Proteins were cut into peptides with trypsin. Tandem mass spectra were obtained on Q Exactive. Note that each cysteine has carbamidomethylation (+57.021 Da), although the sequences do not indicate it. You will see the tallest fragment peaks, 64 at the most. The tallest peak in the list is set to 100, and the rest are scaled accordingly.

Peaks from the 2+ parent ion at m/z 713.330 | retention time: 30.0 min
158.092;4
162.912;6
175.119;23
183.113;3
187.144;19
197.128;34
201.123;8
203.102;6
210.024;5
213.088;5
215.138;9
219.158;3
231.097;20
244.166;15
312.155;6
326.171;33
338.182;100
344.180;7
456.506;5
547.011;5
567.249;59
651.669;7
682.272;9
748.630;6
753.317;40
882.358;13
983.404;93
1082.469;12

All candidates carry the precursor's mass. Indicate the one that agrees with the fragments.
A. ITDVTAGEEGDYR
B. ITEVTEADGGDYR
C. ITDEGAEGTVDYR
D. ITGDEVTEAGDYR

Candidate B, ITEVTEADGGDYR. Looking at matched b and y ions, we get 3 for A, 10 for B, 3 for C and 3 for D.

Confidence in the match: 0.99
Matched peaks: 158.09 y1-NH3+, 175.12 y1+, 183.11 int(VT-H2O), 187.14 a2+, 197.13 b2-H2O+, 201.12 int(VT), 203.10 int(TE-CO), 213.09 int(TE-H2O), 215.14 b2+, 231.10 int(TE), 326.17 b3-H2O+, 338.18 y2+, 344.18 b3+, 567.25 y5+, 682.27 y6+, 753.32 y7+, 882.36 y8+, 983.40 y9+, 1082.47 y10+